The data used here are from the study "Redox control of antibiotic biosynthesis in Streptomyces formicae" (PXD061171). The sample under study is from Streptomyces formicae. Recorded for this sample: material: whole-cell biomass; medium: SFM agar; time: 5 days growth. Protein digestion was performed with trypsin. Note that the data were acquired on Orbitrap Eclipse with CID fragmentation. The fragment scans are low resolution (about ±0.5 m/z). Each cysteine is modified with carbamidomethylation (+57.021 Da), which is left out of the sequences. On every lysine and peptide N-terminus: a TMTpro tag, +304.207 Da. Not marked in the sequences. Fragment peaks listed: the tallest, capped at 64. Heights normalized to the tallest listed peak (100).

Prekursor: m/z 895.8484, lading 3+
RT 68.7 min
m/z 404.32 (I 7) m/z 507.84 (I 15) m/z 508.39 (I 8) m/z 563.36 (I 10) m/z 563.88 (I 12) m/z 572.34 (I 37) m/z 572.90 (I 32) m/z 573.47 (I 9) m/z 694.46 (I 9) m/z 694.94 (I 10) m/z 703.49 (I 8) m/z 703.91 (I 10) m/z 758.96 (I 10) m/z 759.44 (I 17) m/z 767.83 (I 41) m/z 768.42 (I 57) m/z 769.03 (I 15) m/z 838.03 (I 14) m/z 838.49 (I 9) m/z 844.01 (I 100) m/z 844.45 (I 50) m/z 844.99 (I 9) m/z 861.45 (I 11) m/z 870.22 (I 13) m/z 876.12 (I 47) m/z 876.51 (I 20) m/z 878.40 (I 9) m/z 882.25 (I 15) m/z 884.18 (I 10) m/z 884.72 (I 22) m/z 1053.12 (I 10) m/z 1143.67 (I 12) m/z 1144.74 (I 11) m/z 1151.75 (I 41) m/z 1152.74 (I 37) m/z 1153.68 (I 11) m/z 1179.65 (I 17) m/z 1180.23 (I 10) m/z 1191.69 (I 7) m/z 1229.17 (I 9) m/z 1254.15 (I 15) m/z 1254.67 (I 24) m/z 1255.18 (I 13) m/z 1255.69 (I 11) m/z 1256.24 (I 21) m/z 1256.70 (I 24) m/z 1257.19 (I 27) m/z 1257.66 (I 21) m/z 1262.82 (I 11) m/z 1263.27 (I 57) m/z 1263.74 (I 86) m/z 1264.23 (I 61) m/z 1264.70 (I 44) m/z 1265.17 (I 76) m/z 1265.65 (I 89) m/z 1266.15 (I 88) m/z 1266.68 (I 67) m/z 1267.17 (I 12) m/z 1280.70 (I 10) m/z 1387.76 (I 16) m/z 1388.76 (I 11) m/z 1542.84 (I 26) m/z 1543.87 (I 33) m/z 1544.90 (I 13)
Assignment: WLKDEFDEKPRPGR (confidence 90%)
PTMs: only the fixed ones
Monoisotopic mass: 2684.5220 Da
Precursor mass error: +0.5 ppm
Share of listed intensity explained: 25%
Bond coverage: 6 of 13
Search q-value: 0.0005
From protein: Putative secreted protein (KY5_0310c, A0A291Q1F6)
Organism: Streptomyces formicae
Measured neutral mass: 2684.523 Da
Order not shown by the fragments: W1-D4, F6-D7, K9-R11, P12-G13
Peak assignments: [(507.84, "y(6)^2+"), (563.36, "y(7)-H2O^2+"), (572.34, "y(7)^2+"), (703.49, "y(9)^2+"), (758.96, "y(10)-H2O^2+"), (767.83, "y(10)^2+"), (838.03, "b(13)^3+"), (1143.67, "y(7)"), (1144.74, "y(7) iso1"), (1151.75, "b(4)"), (1152.74, "b(4) iso1"), (1179.65, "b(11)^2+"), (1256.70, "b(13)^2+"), (1262.82, "b(5)-H2O"), (1263.74, "b(5)-NH3"), (1280.70, "b(5)"), (1542.84, "b(7)")]